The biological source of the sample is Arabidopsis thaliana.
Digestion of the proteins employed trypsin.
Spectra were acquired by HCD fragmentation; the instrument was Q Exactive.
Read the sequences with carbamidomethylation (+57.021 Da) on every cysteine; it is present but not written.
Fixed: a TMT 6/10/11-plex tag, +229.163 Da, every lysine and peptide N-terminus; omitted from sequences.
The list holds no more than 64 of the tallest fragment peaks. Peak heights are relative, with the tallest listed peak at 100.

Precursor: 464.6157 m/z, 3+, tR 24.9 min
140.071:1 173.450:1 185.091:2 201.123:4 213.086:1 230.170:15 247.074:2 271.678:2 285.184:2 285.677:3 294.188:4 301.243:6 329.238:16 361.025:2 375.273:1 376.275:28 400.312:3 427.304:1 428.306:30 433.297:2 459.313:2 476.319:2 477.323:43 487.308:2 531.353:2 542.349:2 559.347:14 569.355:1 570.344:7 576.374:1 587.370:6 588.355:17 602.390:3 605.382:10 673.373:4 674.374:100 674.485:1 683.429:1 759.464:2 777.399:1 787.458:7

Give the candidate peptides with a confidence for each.
VVMDLQTK - confident

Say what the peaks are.
230.170: tag ion; 247.074: int. MD; 294.188: y3-H2O++; 301.243: a1; 329.238: b1; 376.275: y1; 400.312: a2; 428.306: b2; 459.313: y2-H2O; 477.323: y2; 531.353: a3; 559.347: b3; 587.370: y3-H2O; 588.355: y3-NH3; 605.382: y3; 674.374: b4; 759.464: a5; 787.458: b5

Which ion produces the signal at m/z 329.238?
The ion at m/z 329.238 is b1, corresponding to the first residue (V), charge 1+.

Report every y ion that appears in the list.
y1, y2 and y3.